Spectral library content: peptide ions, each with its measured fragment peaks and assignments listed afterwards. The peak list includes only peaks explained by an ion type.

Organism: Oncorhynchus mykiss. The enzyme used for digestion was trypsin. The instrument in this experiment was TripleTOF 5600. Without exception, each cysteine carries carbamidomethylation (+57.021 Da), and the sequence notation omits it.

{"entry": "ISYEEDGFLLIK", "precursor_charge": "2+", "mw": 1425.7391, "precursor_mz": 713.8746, "MZ": [201.124, 227.175, 260.192, 293.111, 320.123, 373.281, 433.205, 486.362, 690.448, 805.484, 916.515, 934.527, 941.382, 1063.567, 1226.625, 1313.638], "intensity": [18, 12, 35, 29, 29, 23, 30, 26, 17, 47, 12, 100, 17, 76, 53, 67], "ann": ["b2", "internal-LL", "y2", "internal-YE", "internal-DGF", "y3", "internal-DGFL", "y4", "y6", "y7", "y8-H2O", "y8", "b8", "y9", "y10", "y11"]}
Estimated confidence: 99%

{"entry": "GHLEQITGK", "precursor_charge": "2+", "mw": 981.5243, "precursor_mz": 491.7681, "MZ": [204.138, 258.107, 305.183, 437.212, 565.271, 657.352, 675.369, 678.357, 779.412, 788.455, 836.432], "intensity": [33, 6, 32, 10, 22, 10, 28, 16, 6, 100, 9], "ann": ["y2", "internal-EQ", "y3", "b4", "b5", "y6-H2O", "y6", "b6", "b7", "y7", "b8"]}
Estimated confidence: 99%

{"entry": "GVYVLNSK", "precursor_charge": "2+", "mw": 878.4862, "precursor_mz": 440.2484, "MZ": [202.082, 228.134, 234.144, 263.141, 320.161, 331.163, 348.185, 362.205, 461.270, 560.339, 723.403], "intensity": [2, 7, 7, 6, 8, 6, 6, 11, 54, 39, 100], "ann": ["internal-NS", "internal-LN", "y2", "internal-VY", "b3", "y3-NH3", "y3", "y6²⁺", "y4", "y5", "y6"]}
Estimated confidence: 99%